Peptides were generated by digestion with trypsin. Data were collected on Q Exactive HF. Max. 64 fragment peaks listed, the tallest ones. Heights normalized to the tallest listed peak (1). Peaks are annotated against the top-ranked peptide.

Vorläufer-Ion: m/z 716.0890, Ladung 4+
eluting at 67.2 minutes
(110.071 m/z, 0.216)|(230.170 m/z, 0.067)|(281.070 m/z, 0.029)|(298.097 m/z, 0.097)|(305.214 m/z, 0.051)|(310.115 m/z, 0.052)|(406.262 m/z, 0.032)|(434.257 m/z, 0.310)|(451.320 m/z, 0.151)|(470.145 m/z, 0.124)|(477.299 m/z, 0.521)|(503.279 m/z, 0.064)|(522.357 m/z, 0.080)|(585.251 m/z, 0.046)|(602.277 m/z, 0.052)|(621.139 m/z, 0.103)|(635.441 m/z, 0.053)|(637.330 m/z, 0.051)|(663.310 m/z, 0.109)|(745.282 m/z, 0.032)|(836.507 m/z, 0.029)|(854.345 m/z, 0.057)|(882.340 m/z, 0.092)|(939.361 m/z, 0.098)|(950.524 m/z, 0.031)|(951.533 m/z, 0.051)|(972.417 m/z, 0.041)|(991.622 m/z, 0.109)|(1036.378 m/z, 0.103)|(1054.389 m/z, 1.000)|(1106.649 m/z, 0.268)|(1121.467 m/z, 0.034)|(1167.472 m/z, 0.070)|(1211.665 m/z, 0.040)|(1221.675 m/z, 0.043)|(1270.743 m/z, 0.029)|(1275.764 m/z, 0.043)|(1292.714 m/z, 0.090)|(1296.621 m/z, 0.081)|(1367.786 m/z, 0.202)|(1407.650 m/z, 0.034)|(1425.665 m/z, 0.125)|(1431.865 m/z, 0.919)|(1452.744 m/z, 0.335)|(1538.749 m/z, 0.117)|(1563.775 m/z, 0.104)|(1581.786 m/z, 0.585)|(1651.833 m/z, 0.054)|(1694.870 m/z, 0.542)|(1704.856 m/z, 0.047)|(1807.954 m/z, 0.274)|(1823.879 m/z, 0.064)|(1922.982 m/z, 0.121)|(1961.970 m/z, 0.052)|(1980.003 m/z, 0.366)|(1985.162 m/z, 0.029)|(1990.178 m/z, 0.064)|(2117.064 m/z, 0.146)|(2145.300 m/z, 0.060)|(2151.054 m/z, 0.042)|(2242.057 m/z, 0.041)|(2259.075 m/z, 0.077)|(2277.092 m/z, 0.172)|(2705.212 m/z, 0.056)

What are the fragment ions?
imm H	110.07
int C(+57.02)H	298.10
tag ion	305.21
int HGD	310.12
a1	406.26
b1	434.26
y1	451.32
int C(+57.02)HGD	470.15
y2	522.36
b2	585.25
y3	635.44
b3	745.28
a4	854.35
b4	882.34
b5	939.36
y6	991.62
b6-H2O	1036.38
b6	1054.39
y7	1106.65
b7	1167.47
y8	1221.68
y9	1292.71
y10	1452.74
y11-H2O	1563.78
y11	1581.79
y12	1694.87
y13	1807.95
y14	1922.98
y15	1980.00
y16	2117.06
y17-H2O	2259.08
y17	2277.09

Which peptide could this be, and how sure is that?
(+304.21)-EC(+47.98)C(+57.02)HGDLLEC(+57.02)ADDRAELAK(+304.21)
Match confidence: good, 90%

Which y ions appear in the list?
y1, y2, y3, y6, y7, y8, y9, y10, y11, y12, y13, y14, y15, y16 and y17.

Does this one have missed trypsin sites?
1 missed, following R14.

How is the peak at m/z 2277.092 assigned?
That's y17 at m/z 2277.092, in other words the last 17 residues (CHGDLLECADDRAELAK), charge 1+.

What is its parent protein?
Albumin (Alb, P02770), residues 268 to 286.